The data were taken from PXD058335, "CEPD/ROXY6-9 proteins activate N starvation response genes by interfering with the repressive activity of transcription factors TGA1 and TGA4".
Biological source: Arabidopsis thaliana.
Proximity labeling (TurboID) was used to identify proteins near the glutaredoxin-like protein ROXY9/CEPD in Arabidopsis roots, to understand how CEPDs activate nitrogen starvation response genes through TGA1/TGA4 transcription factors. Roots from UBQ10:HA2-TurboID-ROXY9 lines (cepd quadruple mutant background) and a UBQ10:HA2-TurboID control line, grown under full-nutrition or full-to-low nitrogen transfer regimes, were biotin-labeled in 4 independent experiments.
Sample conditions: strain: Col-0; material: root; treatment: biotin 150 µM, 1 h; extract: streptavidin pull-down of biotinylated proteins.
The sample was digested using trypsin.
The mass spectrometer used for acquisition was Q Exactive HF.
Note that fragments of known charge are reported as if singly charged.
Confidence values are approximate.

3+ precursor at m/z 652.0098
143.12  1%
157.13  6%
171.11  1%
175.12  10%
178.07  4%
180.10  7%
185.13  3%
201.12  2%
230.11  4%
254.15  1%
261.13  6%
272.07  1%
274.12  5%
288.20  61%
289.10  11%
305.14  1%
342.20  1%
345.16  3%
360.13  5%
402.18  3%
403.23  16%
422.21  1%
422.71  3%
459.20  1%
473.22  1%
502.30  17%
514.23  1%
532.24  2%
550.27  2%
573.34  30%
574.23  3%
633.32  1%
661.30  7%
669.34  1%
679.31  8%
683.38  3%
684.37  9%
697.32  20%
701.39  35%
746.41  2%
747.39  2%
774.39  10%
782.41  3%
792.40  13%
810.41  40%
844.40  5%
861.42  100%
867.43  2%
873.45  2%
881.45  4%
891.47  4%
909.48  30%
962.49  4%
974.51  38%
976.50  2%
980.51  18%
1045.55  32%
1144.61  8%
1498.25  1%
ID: LM(+15.99)STTFLVAIC(+57.02)QAVDLR
Match confidence: 98%
Modifications: oxidation on M2 and carbamidomethylation on C11 | Chemical formula: C85H144N22O26S2 | Error: +0.6 ppm | Share of listed intensity explained: 91% | Bonds covered: 12 of 16 | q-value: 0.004 | Measured neutral mass: 1953.008 Da
Marked peaks: [(143.12, "VA-CO internal"), (157.13, "AI-CO internal"), (171.11, "VA internal"), (175.12, "y1"), (185.13, "AI internal"), (261.13, "b2"), (274.12, "IC(+57.02) internal"), (288.20, "y2"), (289.10, "C(+57.02)Q internal"), (342.20, "y6-H2O^2"), (345.16, "AIC(+57.02) internal"), (360.13, "C(+57.02)QA internal"), (402.18, "IC(+57.02)Q internal"), (403.23, "y3"), (422.21, "y7-H2O^2"), (422.71, "y7-NH3^2"), (459.20, "C(+57.02)QAV internal"), (473.22, "AIC(+57.02)Q internal"), (502.30, "y4"), (532.24, "b5-H2O"), (573.34, "y5"), (633.32, "b6-CH4SO"), (679.31, "b6-H2O"), (683.38, "y6-H2O"), (684.37, "y6-NH3"), (697.32, "b6"), (701.39, "y6"), (746.41, "b7-CH4SO"), (782.41, "a7"), (792.40, "b7-H2O"), (810.41, "b7"), (844.40, "y7-NH3"), (861.42, "y7"), (891.47, "b8-H2O"), (909.48, "b8"), (962.49, "b9-H2O"), (974.51, "y8"), (980.51, "b9"), (1045.55, "y9"), (1144.61, "y10")]